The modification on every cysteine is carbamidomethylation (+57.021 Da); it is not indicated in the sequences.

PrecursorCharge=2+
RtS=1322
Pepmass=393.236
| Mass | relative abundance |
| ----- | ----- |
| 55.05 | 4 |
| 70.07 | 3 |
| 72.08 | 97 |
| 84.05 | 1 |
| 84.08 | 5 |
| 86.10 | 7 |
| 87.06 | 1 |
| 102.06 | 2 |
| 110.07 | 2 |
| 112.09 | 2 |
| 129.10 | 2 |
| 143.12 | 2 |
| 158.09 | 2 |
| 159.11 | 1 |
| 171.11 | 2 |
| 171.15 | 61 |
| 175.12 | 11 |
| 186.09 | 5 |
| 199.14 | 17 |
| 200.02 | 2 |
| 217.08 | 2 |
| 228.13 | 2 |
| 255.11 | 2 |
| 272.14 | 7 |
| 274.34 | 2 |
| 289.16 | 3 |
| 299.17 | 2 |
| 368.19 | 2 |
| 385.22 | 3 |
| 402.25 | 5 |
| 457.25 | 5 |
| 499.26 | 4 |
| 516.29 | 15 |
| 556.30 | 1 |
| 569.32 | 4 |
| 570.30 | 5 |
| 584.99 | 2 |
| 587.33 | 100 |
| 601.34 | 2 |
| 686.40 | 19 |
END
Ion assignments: 175.12 is y1; 289.16 is y2; 402.25 is y3; 516.29 is y4; 587.33 is y5; 686.40 is y6; 199.14 is b2; 158.09 is y1-17; 272.14 is y2-17; 385.22 is y3-17; 499.26 is y4-17; 570.30 is y5-17; 171.15 is a2; 143.12 is VA-28 internal; 171.11 is VA internal; 186.09 is AN internal; 228.13 is NL internal; 299.17 is ANL internal; 72.08 is imm V; 86.10 is imm L/I; 87.06 is imm N; 112.09 is imm R-17
Candidate: VVANLNR 99%
Formula: C33H60N12O10; Theoretical neutral mass: 784.4555 Da; Bond coverage: 6 of 6; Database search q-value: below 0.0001; From protein: Lipoprotein (FUT82_09020, A0A0B7GX95); Residues: 86-92; Neutral mass: 784.457 Da; Order not shown by the fragments: none

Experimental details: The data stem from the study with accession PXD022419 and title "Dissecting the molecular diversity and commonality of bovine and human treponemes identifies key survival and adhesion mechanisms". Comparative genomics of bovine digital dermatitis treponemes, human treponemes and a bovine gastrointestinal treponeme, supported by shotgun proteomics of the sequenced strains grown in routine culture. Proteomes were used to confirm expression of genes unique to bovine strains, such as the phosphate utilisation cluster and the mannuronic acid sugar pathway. Digest: trypsin. The instrument used was Q Exactive.